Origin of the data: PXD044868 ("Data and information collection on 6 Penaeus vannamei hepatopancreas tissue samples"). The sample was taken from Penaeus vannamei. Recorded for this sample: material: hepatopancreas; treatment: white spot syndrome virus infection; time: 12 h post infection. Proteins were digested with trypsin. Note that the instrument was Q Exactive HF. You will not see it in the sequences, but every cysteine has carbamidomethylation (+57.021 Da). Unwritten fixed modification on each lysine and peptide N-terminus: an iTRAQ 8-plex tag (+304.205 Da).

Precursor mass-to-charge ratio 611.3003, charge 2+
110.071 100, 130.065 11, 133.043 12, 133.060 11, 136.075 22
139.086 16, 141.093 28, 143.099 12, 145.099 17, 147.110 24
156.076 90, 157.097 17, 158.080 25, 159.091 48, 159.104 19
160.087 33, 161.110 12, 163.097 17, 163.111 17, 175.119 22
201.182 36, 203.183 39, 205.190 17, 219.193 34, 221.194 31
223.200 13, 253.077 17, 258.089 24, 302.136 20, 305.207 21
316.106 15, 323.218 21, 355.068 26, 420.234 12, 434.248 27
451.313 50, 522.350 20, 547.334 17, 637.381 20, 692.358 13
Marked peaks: 110.071 = imm H, 156.076 = y1, 159.091 = imm W, 316.106 = y2, 692.358 = b4, 133.043 = imm C(cam)
Peptide: WGSGITCH
Chance of being right: 45%
Lower-ranked matches: none of these (55%)
Measured neutral mass: 1220.586 Da